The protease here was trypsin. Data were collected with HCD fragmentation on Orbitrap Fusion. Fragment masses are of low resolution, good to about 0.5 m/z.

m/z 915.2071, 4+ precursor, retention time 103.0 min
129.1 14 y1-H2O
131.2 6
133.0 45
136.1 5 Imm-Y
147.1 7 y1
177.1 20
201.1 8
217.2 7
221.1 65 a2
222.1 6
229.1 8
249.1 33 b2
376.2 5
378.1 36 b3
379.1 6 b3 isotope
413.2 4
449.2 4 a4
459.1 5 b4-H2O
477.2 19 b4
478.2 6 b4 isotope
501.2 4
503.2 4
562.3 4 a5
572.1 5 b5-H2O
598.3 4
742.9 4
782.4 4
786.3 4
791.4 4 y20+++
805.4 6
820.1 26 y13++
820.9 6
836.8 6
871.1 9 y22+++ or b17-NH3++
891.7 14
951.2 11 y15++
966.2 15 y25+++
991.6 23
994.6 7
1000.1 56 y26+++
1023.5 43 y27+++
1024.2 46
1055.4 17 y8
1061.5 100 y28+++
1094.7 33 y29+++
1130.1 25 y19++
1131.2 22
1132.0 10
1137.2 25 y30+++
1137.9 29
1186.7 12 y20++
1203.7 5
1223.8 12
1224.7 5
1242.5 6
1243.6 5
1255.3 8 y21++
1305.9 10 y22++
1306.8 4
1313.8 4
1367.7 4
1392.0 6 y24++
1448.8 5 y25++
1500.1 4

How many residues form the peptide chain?
32 residues in total.

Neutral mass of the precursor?
3656.799 Da, from (m/z − 1.00728) × 4.

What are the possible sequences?
TFEVLATNGDTHLGGEDFDSRLINYLVEEFKK, firm, 99%